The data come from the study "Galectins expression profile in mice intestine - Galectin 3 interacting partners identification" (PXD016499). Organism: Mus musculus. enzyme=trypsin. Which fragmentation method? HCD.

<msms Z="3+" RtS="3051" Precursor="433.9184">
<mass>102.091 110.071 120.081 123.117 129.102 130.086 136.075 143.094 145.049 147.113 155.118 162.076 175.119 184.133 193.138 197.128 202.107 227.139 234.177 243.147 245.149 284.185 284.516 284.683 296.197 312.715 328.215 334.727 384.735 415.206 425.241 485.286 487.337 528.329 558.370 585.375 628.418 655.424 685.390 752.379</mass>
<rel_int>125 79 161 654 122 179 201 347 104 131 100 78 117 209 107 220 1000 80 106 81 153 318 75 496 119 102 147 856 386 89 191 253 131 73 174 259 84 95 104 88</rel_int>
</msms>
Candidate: unassigned